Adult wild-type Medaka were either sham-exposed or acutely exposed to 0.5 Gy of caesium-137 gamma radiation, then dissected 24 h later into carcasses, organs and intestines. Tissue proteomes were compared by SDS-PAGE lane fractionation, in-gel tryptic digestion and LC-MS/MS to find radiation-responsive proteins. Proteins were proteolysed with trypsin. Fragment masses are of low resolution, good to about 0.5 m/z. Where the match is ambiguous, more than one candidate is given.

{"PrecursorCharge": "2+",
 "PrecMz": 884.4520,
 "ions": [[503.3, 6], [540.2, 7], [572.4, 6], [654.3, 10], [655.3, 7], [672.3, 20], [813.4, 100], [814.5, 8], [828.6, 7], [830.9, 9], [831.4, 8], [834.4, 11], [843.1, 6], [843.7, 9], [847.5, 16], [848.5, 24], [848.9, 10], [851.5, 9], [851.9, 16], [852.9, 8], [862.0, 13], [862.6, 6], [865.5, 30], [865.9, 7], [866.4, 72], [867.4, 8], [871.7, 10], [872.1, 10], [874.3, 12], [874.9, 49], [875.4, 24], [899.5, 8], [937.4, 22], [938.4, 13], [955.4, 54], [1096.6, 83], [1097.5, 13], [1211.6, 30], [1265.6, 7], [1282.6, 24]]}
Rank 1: GNAGSVADPSVPNVQVTR
Certainty: highly likely
Modifications: none
Elemental formula: C73H122N24O27
Precursor mass error: -0.9 ppm
Bond coverage: 5 of 17
Peptide ends: one end was not made by the enzyme
Assignments: 503.3 = y_4 | 540.2 = b_7-NH3 | 654.3 = b_8-H2O | 672.3 = b_8 | 813.4 = y_7 | 814.5 = y_7 M+1 | 875.4 = precursor-H2O^2+ | 937.4 = b_11-H2O | 955.4 = b_11 | 1096.6 = y_10 | 1097.5 = y_10 M+1 | 1211.6 = y_11 | 1265.6 = b_14 | 1282.6 = y_12